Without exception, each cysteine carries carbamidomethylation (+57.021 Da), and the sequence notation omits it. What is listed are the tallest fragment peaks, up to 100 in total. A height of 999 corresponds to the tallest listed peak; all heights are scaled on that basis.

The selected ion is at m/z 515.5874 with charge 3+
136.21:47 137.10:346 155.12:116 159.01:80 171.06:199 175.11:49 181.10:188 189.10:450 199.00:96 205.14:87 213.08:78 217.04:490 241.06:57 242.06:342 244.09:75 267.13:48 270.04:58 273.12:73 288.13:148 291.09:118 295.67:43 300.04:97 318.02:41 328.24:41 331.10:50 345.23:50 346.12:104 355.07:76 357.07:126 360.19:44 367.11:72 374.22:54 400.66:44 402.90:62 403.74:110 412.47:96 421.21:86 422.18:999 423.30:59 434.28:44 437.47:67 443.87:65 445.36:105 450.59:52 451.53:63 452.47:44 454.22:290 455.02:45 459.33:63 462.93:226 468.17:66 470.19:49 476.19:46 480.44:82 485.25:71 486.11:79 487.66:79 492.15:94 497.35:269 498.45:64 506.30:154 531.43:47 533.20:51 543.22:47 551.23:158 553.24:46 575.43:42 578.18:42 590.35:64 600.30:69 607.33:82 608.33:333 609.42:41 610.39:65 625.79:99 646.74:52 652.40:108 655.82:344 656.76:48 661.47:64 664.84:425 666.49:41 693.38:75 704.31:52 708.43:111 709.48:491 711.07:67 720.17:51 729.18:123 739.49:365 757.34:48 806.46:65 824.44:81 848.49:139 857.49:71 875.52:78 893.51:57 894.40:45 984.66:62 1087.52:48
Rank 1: SEENTK[+8.0142]EEK[+8.0142]PDSK[+8.0142]
Estimated confidence: 99%
Chemical formula: C43[13C]18H101N11[15N]6O28; Theoretical neutral mass: 1543.7428 Da; Precursor mass error: -1.6 ppm; Backbone bonds with an ion: 11 of 12; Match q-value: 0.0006
Peak assignments:
y1: 155.12
y2: 242.06
y3: 357.07
y4: 454.22
y5: 590.35
y6^2+: 360.19
y7: 848.49
y8: 984.66
y10^2+: 600.30
y11^2+: 664.84
y12^2+: 729.18
b2: 217.04
b3: 346.12
b11^2+: 652.40
y1-H2O: 137.10
y11-H2O^2+: 655.82
b2-H2O: 199.00
a2: 189.10

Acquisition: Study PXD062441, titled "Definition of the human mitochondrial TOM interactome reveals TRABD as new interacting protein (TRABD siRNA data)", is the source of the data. The sample was sourced from Homo sapiens. The sample: strain: HEK293 Flp-In T-REx; material: whole cell lysate; medium: SILAC DMEM high glucose with 10% dialyzed FBS; time: 72 h after siRNA transfection; silac mix: TRABD siRNA versus non-targeting siRNA. The protease here was trypsin. Mass spectrometer: Orbitrap Ascend. Fragmentation method: HCD. MS2 resolution: low (0.5 m/z tolerance).